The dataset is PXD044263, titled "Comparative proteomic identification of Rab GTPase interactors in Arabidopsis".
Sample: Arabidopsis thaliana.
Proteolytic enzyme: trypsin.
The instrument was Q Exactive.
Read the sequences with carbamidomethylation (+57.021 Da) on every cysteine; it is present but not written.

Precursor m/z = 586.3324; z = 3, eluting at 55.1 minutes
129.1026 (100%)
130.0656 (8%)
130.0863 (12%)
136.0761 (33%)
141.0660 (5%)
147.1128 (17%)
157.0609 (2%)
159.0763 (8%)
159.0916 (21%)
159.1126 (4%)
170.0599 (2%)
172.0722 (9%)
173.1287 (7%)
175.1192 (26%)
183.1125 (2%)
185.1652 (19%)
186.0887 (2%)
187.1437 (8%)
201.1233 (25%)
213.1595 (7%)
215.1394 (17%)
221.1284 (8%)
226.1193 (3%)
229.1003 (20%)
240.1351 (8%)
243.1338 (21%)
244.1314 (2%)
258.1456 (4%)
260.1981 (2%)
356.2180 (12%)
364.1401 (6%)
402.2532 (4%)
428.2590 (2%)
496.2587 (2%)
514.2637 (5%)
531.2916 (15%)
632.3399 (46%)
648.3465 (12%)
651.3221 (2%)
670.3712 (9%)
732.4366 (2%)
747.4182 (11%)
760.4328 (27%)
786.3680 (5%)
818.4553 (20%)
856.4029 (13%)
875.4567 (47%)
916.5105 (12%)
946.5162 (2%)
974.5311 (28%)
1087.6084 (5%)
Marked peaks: y(1) (175.1192) | y(3) (402.2532) | y(4) (531.2916) | y(5) (632.3399) | y(6) (760.4328) | y(7) (875.4567) | y(8) (974.5311) | y(9) (1087.6084) | b(6) (670.3712) | y(4)-NH3 (514.2637) | a(2) (159.0763) | internal IEL (356.2180)
Peptide candidates:
1. GEKIELLVDKTENLR - high, 99%
Modifications: none
Intensity explained: 34%
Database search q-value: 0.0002
Observed mass: 1755.975 Da
Residues the ladder does not order: G1-L6, N13-L14